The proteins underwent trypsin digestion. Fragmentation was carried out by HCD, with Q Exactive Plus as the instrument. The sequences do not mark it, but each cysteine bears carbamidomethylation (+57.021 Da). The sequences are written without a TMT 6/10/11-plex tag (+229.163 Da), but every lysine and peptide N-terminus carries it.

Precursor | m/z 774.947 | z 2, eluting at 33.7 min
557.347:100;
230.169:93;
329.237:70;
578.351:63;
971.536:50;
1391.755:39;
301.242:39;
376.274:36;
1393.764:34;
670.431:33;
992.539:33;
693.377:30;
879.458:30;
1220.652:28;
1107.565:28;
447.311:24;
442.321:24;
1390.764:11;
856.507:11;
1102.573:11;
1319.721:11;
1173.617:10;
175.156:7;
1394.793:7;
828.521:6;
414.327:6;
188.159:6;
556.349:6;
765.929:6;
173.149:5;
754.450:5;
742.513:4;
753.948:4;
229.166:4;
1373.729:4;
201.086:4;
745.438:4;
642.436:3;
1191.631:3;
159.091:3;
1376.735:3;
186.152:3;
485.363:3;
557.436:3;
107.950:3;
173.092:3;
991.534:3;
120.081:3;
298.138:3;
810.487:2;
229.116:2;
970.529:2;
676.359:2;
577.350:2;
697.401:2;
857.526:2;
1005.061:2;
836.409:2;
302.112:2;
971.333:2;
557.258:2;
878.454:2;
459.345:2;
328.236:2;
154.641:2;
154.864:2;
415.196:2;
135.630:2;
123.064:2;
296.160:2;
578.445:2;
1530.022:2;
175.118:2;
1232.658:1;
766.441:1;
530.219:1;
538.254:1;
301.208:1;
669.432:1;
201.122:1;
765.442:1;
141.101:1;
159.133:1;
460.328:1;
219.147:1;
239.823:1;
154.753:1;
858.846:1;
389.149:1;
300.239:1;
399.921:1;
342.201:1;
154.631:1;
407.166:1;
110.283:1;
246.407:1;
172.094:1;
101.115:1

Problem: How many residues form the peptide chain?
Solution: A total of 9 residues.

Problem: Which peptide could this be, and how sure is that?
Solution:
- VIDLWDMAK 0.99

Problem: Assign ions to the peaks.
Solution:
immonium W 159.09
int ID-CO 201.12
int ID 229.12
whole tag 230.17
a1 301.24
int WD 302.11
b1 329.24
int IDL 342.20
y1 376.27
a2 414.33
int DLW 415.20
b2 442.32
y2 447.31
int DLWD 530.22
b3 557.35
y3 578.35
a4 642.44
b4 670.43
y4 693.38
b5 856.51
y5 879.46
b6 971.54
y6 992.54
b7 1102.57
y7 1107.57
b8 1173.62
y8 1220.65

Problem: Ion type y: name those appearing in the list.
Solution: y1, y2, y3, y4, y5, y6, y7 and y8.